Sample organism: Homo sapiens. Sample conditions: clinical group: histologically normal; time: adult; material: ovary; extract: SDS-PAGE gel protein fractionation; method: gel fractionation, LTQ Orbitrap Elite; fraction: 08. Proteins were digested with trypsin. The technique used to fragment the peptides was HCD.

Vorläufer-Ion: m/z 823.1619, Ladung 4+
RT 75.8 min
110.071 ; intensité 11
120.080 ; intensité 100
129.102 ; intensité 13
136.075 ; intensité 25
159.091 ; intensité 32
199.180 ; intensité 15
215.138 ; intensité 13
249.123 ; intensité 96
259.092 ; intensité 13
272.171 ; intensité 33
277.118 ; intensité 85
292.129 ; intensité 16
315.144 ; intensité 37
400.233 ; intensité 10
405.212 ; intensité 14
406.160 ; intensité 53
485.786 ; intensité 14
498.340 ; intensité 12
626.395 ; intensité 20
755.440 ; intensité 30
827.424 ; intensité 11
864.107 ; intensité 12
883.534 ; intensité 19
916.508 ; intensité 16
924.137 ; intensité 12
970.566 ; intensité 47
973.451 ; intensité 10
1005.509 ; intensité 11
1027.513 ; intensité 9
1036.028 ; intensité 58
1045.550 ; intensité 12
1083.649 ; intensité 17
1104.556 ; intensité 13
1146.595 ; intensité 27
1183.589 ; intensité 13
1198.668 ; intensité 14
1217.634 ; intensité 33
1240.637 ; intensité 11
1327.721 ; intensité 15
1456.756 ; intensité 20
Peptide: FEELYQLSAHPESTTVEEDISKEQLLPR via the M+1 peak
Est. probability: 90%
Mods: none; Chemical formula: C145H226N36O51; Theoretical neutral mass: 3287.6198 Da; Order taken from the database: F1-E2, Y5-L7, S8-A9, P11-V16, P27-R28
Annotation: 272.171 is y2 | 498.340 is y4 | 626.395 is y5 | 755.440 is y6 | 883.534 is y7 | 970.566 is y8 | 485.786 is y8++ | 1083.649 is y9 | 1198.668 is y10 | 400.233 is y10+++ | 1327.721 is y11 | 1456.756 is y12 | 1036.028 is y18++ | 1104.556 is y19++ | 1183.589 is y21++ | 924.137 is y24+++ | 277.118 is b2 | 406.160 is b3 | 1027.513 is y18-NH3++ | 249.123 is a2 | 259.092 is internal-EE | 292.129 is internal-YQ | 405.212 is internal-LYQ | 110.071 is immonium H | 120.080 is immonium F | 136.075 is immonium Y